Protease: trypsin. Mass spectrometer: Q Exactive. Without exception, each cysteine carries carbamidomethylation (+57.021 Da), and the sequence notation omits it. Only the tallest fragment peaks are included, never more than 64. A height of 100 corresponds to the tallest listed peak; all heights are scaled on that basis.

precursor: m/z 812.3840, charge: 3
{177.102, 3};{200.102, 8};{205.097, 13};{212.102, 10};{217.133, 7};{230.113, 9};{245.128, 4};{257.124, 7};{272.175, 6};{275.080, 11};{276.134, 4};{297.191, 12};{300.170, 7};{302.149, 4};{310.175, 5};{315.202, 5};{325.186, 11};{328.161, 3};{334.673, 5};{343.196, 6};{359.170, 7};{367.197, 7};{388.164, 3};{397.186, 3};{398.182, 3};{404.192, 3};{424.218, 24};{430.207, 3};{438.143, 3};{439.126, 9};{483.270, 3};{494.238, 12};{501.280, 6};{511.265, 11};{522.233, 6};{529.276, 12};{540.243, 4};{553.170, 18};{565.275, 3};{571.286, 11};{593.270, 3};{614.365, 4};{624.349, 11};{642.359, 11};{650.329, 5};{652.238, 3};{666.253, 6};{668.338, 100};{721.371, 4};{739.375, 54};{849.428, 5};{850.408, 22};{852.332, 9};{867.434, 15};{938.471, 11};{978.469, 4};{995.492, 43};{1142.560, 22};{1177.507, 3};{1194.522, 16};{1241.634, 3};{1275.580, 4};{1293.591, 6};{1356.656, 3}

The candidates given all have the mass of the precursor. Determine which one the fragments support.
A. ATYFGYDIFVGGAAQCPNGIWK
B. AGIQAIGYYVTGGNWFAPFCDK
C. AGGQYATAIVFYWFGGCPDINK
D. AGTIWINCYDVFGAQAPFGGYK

The peptide is AGTIWINCYDVFGAQAPFGGYK (D). b and y ion matches: 1 for A, 0 for B, 0 for C and 19 for D.

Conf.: 0.99
Matched peaks:
ion	m/z
y2	310.175
y3	367.197
y4	424.218
y5	571.286
y6	668.338
y6²⁺	334.673
y7	739.375
y8	867.434
y9	938.471
y10	995.492
y11	1142.560
y12	1241.634
y13	1356.656
b3	230.113
b4	343.196
b5	529.276
b6	642.359
b10	1194.522
b11	1293.591
y8-NH3	850.408
y10-NH3	978.469
b3-H2O	212.102
b4-H2O	325.186
b5-H2O	511.265
b6-H2O	624.349
b11-H2O	1275.580
a4	315.202
a5	501.280
a6	614.365
int(FG-CO)	177.102
int(AQ)	200.102
int(FG)	205.097
int(PF-CO)	217.133
int(PF)	245.128
int(GAQ)	257.124
int(IW-CO)	272.175
int(NC)	275.080
int(FGA)	276.134
int(IW)	300.170
int(PFG)	302.149
int(GAQA)	328.161
int(PFGG)	359.170
int(INC)	388.164
int(FGAQ)	404.192
int(NCY)	438.143
int(CYD)	439.126
int(PFGGY)	522.233
int(NCYD)	553.170